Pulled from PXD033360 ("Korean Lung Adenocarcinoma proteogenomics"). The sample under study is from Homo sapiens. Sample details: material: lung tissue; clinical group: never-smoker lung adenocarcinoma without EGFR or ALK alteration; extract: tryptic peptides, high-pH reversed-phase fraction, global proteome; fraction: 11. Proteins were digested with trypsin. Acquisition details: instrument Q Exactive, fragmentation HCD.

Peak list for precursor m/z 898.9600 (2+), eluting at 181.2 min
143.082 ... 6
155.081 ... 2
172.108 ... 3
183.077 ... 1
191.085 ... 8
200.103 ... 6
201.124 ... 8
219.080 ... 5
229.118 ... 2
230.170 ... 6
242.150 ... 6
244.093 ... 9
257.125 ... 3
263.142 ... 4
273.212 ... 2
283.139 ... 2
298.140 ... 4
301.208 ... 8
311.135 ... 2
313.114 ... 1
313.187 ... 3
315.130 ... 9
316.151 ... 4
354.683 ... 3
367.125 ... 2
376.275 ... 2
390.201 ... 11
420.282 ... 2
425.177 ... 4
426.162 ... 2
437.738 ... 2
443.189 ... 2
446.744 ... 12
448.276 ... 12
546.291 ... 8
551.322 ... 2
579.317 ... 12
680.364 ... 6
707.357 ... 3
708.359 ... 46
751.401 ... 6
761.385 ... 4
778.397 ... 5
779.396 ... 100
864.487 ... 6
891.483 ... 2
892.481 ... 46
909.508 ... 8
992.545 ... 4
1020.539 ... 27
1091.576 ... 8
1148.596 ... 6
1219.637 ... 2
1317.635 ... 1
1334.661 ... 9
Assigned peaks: [(263.142, "y2"), (301.208, "b1"), (448.276, "b2"), (579.317, "b3"), (708.359, "b4"), (779.396, "b5"), (892.481, "b6"), (1020.539, "b7"), (1091.576, "b8"), (1148.596, "b9"), (1219.637, "b10"), (1334.661, "b11"), (761.385, "b5-H2O"), (1317.635, "b11-NH3"), (273.212, "a1"), (420.282, "a2"), (551.322, "a3"), (680.364, "a4"), (751.401, "a5"), (864.487, "a6"), (992.545, "a7"), (172.108, "internal QA-CO"), (191.085, "internal SM-CO"), (200.103, "internal QA"), (201.124, "internal IS"), (219.080, "internal SM"), (229.118, "internal DI"), (242.150, "internal LQ"), (244.093, "internal GAD"), (257.125, "internal QAG"), (298.140, "internal DIS-H2O"), (313.187, "internal ALQ"), (315.130, "internal AGAD"), (316.151, "internal DIS"), (230.170, "whole tag")]
Candidate sequences:
#1 (+229.16)-AFMEALQAGADISMI (prob. 0.99)
Precursor error: +0.2 ppm | Share of listed intensity explained: 83% | Backbone bonds with an ion: 12 of 14 | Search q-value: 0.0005 | Neutral mass: 1795.905 Da | Residues whose order the peaks leave open: I12-S13, M14-I15